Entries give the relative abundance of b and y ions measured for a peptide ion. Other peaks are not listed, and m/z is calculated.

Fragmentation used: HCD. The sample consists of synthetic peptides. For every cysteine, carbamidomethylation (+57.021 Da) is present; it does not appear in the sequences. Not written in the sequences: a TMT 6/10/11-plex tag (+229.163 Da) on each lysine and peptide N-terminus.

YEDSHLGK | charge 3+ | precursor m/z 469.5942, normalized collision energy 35
(342.2237,8) <y4^2>
(376.2757,13) <y1>
(385.7397,9) <y5^2>
(393.2336,1) <b1>
(431.2007,27) <b5^2>
(433.2972,100) <y2>
(487.7427,3) <b6^2>
(522.2761,4) <b2>
(546.3813,54) <y3>
(637.3031,42) <b3>
(724.3351,41) <b4>
(861.3940,5) <b5>

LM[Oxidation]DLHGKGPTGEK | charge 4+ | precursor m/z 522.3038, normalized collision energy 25
(376.2757,3) <y1>
(380.7238,2) <y5^2>
(411.2519,2) <y8^3>
(423.9178,5) <b7^3>
(428.2334,10) <b5^2>
(442.9250,5) <b8^3>
(456.7442,2) <b6^2>
(456.9382,16) <y9^3>
(475.2759,2) <b9^3>
(494.6329,100) <y10^3>
(505.3183,1) <y2>
(508.9585,3) <b10^3>
(562.3398,4) <y3>
(570.9798,1) <b12^3>
(587.8635,4) <y7^2>
(605.3166,36) <b3>
(616.3741,34) <y8^2>
(663.3875,2) <y4>
(663.8839,1) <b8^2>
(684.9036,7) <y9^2>
(718.4007,7) <b4>
(760.4402,2) <y5>
(817.4617,3) <y6>

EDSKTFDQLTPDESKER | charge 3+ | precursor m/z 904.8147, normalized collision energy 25
(175.1190,17) <y1>
(359.2128,6) <b1>
(374.7294,13) <y4^2>
(439.2507,58) <y5^2>
(459.7685,3) <b4^2>
(474.2397,26) <b2>
(545.2905,19) <y7^2>
(583.8265,9) <b6^2>
(595.8144,8) <y8^2>
(641.3400,100) <b7^2>
(652.3564,3) <y9^2>
(705.3693,19) <b8^2>
(716.3857,83) <y10^2>
(748.4515,7) <y4>
(761.9113,29) <b9^2>
(812.4351,50) <b10^2>
(877.4941,17) <y5>
(897.9572,7) <y13^2>
(918.4750,18) <b12^2>
(982.9963,4) <b13^2>
(1089.5737,25) <y7>
(1120.1022,19) <y15^2>
(1190.6215,6) <y8>
(1269.6626,12) <b16^2>
(1281.6727,18) <b7>
(1431.7640,8) <y10>

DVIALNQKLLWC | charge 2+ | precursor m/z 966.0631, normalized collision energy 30
(345.1971,14) <b1>
(365.1278,5) <y2>
(444.2656,19) <b2>
(557.3496,19) <b3>
(628.3867,14) <b4>
(670.9188,24) <b8^2>
(727.4608,48) <b9^2>
(741.4708,10) <b5>
(784.0028,100) <b10^2>
(855.5137,10) <b6>
(877.0425,57) <b11^2>
(948.5538,5) <y5>
(1190.6553,10) <y7>
(1374.7765,10) <y9>

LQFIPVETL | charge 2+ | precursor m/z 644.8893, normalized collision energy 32
(132.1019,10) <y1>
(233.1496,26) <y2>
(343.2543,3) <b1>
(362.1922,3) <y3>
(471.3128,11) <b2>
(558.3134,13) <y5>
(618.3813,48) <b3>
(731.4653,100) <b4>
(828.5181,2) <b5>
(927.5865,19) <b6>
(1056.6292,19) <b7>

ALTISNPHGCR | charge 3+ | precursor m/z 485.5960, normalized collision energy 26
(175.1190,35) <y1>
(265.1186,21) <y4^2>
(301.2073,3) <b1>
(313.6450,100) <y5^2>
(370.6665,9) <y6^2>
(392.1711,39) <y3>
(414.1825,19) <y7^2>
(414.2914,9) <b2>
(515.3391,47) <b3>
(529.2300,30) <y4>
(532.3085,20) <b8^2>
(626.2827,68) <y5>
(628.4232,22) <b4>
(640.8346,5) <b10^2>
(715.4551,24) <b5>
(740.3257,13) <y6>
(827.3577,15) <y7>
(829.4981,45) <b6>

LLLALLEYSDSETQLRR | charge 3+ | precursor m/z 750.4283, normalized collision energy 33
(175.1190,29) <y1>
(222.6557,1) <y3^2>
(286.6850,2) <y4^2>
(331.2201,2) <y2>
(337.2088,23) <y5^2>
(343.2543,22) <b1>
(401.7301,2) <y6^2>
(444.3041,2) <y3>
(445.2462,100) <y7^2>
(456.3383,21) <b2>
(502.7596,3) <y8^2>
(546.2756,5) <y9^2>
(569.4224,27) <b3>
(627.8073,33) <y10^2>
(640.4595,59) <b4>
(673.4104,4) <y5>
(692.3286,4) <y11^2>
(748.8706,5) <y12^2>
(753.5436,68) <b5>
(802.4530,1) <y6>
(805.4127,5) <y13^2>
(840.9312,11) <y14^2>
(866.6276,26) <b6>
(889.4850,13) <y7>
(897.4733,16) <y15^2>
(954.0153,24) <y16^2>
(995.6702,35) <b7>
(1004.5120,3) <y8>
(1038.0829,18) <b16^2>
(1091.5439,5) <y9>
(1158.7335,5) <b8>
(1245.7656,2) <b9>
(1254.6073,5) <y10>
(1360.7925,16) <b10>
(1383.6499,3) <y11>
(1496.7340,1) <y12>
(1576.8672,2) <b12>

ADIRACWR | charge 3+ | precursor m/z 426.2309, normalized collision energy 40
(175.1190,39) <y1>
(301.2073,25) <b1>
(343.2133,6) <b4^2>
(361.1983,9) <y2>
(374.6872,5) <y5^2>
(416.2343,100) <b2>
(431.2292,56) <y6^2>
(458.7473,2) <b6^2>
(488.7427,2) <y7^2>
(521.2289,12) <y3>
(529.3184,5) <b3>
(592.2661,40) <y4>

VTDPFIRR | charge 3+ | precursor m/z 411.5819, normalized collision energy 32
(166.1137,1) <y2^2>
(175.1190,47) <y1>
(331.2201,8) <y2>
(344.7163,26) <y5^2>
(430.2863,14) <b2>
(529.8134,12) <b7^2>
(545.3132,100) <b3>
(591.3726,5) <y4>
(642.3660,1) <b4>
(688.4253,11) <y5>
(902.5185,3) <b6>

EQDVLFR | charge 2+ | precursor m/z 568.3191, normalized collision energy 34
(175.1190,48) <y1>
(322.1874,6) <y2>
(359.2128,13) <b1>
(435.2714,5) <y3>
(487.2714,7) <b2>
(534.3398,71) <y4>
(602.2983,100) <b3>
(649.3668,5) <y5>
(701.3668,47) <b4>
(777.4254,14) <y6>
(814.4508,53) <b5>
(961.5192,17) <b6>

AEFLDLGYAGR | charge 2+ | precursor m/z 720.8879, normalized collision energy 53
(175.1190,60) <y1>
(232.1404,15) <y2>
(301.2073,64) <b1>
(303.1775,14) <y3>
(376.1903,19) <y7^2>
(430.2499,100) <b2>
(466.2408,4) <y4>
(523.2623,7) <y5>
(577.3184,42) <b3>
(636.3464,22) <y6>
(690.4024,10) <b4>
(751.3734,1) <y7>
(805.4293,44) <b5>
(918.5134,1) <b6>
(975.5349,1) <b7>

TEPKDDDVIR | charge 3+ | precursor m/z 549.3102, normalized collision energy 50
(175.1190,100) <y1>
(288.2030,19) <y2>
(331.2179,25) <b1>
(387.2714,48) <y3>
(457.7892,4) <b4^2>
(460.2605,31) <b2>
(502.2984,25) <y4>
(515.3027,3) <b5^2>
(557.3132,2) <b3>
(572.8162,9) <b6^2>
(593.8351,2) <y8^2>
(617.3253,18) <y5>
(630.3297,17) <b7^2>
(732.3522,5) <y6>

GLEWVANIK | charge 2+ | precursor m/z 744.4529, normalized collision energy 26
(376.2757,100) <y1>
(400.2757,32) <b2>
(489.3598,28) <y2>
(529.3184,88) <b3>
(603.4027,32) <y3>
(674.4398,88) <y4>
(715.3976,57) <b4>
(773.5082,52) <y5>
(814.4661,73) <b5>
(885.5032,29) <b6>
(959.5876,70) <y6>
(999.5461,40) <b7>
(1088.6301,34) <y7>
(1112.6301,48) <b8>

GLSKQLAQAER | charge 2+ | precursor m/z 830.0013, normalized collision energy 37
(175.1190,100) <y1>
(287.1917,18) <b1>
(304.1616,25) <y2>
(375.1987,12) <y3>
(400.2757,15) <b2>
(486.8158,14) <b5^2>
(487.3078,13) <b3>
(503.2572,11) <y4>
(543.3578,24) <b6^2>
(574.2944,18) <y5>
(578.8763,22) <b7^2>
(586.8511,6) <y8^2>
(630.3671,8) <y9^2>
(642.9056,48) <b8^2>
(678.4242,22) <b9^2>
(686.9091,9) <y10^2>
(687.3784,15) <y6>
(742.9455,44) <b10^2>
(815.4370,13) <y7>
(844.5657,13) <b4>
(972.6243,25) <b5>
(1085.7083,19) <b6>
(1156.7454,19) <b7>
(1172.6949,9) <y8>
(1259.7269,22) <y9>
(1284.8040,17) <b8>
(1355.8411,11) <b9>
(1372.8110,9) <y10>
(1484.8837,53) <b10>